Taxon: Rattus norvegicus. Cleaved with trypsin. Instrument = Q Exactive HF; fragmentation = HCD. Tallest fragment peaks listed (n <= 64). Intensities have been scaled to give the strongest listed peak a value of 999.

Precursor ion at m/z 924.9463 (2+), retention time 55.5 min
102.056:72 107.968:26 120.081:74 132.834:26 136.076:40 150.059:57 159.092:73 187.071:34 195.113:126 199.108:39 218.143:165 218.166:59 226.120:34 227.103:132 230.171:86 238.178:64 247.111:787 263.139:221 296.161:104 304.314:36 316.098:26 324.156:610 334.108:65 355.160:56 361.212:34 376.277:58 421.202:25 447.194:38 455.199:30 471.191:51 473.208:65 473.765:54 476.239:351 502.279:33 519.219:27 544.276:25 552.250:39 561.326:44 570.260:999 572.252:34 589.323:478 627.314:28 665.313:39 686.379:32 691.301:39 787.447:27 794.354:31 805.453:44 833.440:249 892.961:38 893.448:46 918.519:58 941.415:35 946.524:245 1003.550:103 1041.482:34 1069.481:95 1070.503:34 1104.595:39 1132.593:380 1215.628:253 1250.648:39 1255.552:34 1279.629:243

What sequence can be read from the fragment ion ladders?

At charge 2+, a precursor m/z of 924.9463 gives a neutral mass of 1847.878 Da.

Beginning at water plus a proton (19.018), read the y ions from the C-terminus:
y1 150.059: +131.041 = M
y2 247.111: +97.052 = P
y4 473.208: +226.097 = perhaps E + P (order unknown)
y5 570.260: +97.052 = P
How far from the last y ion to MH+? 1278.63 = an unresolved gap

For the b series, read from the N-terminus and start from a proton (1.007):
b1 361.212: +360.205 = M with the terminal +229.16
b2 476.239: +115.027 = D
b3 589.323: +113.084 = L/I
b4 686.379: +97.056 = P
b5 833.440: +147.061 = F
b6 946.524: +113.084 = L/I
b7 1003.550: +57.026 = G
b8 1132.593: +129.043 = E
b9 1279.629: +147.036 = M(+15.99)

Together the steps give [+229.1629]-MDLPFLGEM[+15.9949]P<226.097>PM, with each open stretch written as its mass. Any L could be I.

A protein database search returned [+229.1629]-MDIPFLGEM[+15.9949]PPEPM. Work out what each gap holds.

- PE: calculated 226.095, observed 226.097
The peptide's calculated mass is 1847.871 Da.

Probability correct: 99%
Fragment assignments: 102.056 [Imm-E], 120.081 [Imm-F], 150.059 [y1], 187.071 [int. GE], 195.113 [int. PP], 199.108 [int. PE-CO], 227.103 [int. PE], 230.171 [cleaved tag], 247.111 [y2], 316.098 [int. GEM[+15.9949]-H2O], 324.156 [int. PPE], 334.108 [int. GEM[+15.9949]], 361.212 [b1], 447.194 [int. LGEM[+15.9949]], 455.199 [y4-H2O], 471.191 [int. EM[+15.9949]PP], 473.208 [y4], 476.239 [b2], 544.276 [int. PFLGE], 552.250 [y5-H2O], 561.326 [a3], 570.260 [y5], 589.323 [b3], 686.379 [b4], 805.453 [a5], 833.440 [b5], 946.524 [b6], 1003.550 [b7], 1104.595 [a8], 1132.593 [b8], 1215.628 [b9-CH4SO], 1279.629 [b9]